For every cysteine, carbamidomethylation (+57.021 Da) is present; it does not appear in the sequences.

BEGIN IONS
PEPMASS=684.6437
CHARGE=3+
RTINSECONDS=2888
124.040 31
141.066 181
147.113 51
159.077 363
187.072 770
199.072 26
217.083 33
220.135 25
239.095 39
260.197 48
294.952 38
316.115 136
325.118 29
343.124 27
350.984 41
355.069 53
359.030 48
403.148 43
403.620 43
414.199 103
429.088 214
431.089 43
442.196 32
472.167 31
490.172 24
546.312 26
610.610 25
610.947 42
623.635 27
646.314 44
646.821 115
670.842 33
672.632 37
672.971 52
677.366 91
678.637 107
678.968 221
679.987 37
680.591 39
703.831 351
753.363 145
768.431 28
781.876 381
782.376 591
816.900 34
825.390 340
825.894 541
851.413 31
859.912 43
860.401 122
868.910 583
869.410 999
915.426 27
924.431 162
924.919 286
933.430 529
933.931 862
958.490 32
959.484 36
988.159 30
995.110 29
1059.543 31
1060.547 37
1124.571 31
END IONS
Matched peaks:
y1 +K: 147.113
y2 +L: 260.197
y7: 958.490
y8 +T: 1059.543
y10^2 +TM: 646.314
y11^2 +D: 703.831
y12^2 +V: 753.363
y13^2 +G: 781.876
y14^2 +S: 825.390
y15^2 +S: 868.910
y16^2 +E: 933.430
b2 +GE: 187.072
b3 +E: 316.115
b4 +S: 403.148
y15-17^2: 860.401
y16-18^2: 924.431
y16-17^2: 924.919
b5-18: 472.167
a2: 159.077
precursor-18^3: 678.637
precursor-17^3: 678.968
internal-ES-18: 199.072
internal-ES: 217.083
y13^2 isotope: 782.376
y14^2 isotope: 825.894
y15^2 isotope: 869.410
y16^2 isotope: 933.931
y8 isotope: 1060.547
Possible sequences:
1. GEESSGVDTMTHNNFWLK, very strong
Molecular formula: C88H130N24O31S | Calculated monoisotopic mass: 2050.9055 Da | Share of listed intensity explained: 82% | Bond coverage: 11 of 17 | Protein: Sorting nexin-4 (SNX4, O95219) | Observed mass: 2050.909 Da | Residues the ladder does not order: G1-E2, T9-M10, H12-W16

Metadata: Organism: Homo sapiens. Fragmentation = HCD.